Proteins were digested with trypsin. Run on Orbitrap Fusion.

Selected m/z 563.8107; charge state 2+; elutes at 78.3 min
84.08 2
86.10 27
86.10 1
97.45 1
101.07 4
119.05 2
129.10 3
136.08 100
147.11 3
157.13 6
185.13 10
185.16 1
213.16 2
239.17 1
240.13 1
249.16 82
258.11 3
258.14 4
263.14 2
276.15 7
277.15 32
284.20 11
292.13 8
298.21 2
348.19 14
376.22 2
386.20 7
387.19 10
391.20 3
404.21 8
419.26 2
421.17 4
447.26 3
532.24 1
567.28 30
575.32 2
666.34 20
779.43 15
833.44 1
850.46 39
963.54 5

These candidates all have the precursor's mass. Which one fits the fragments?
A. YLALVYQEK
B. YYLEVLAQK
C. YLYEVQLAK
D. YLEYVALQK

It's A: YLALVYQEK. b and y ion matches: 9 for A, 2 for B, 4 for C and 4 for D.

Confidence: 0.99
Interpreted peaks:
mz,ion
147.11,y1
276.15,y2
404.21,y3
567.28,y4
666.34,y5
779.43,y6
850.46,y7
277.15,b2
348.19,b3
129.10,y1-H2O
258.14,y2-H2O
386.20,y3-H2O
387.19,y3-NH3
249.16,a2
157.13,int. LA-CO
185.13,int. LA
185.16,int. LV-CO
213.16,int. LV
258.11,int. QE
263.14,int. VY
284.20,int. ALV
292.13,int. YQ
298.21,int. LAL
376.22,int. LVY
391.20,int. VYQ
421.17,int. YQE
447.26,int. ALVY
84.08,imm(K-NH3)
86.10,imm(L/I)
101.07,imm(Q)
136.08,imm(Y)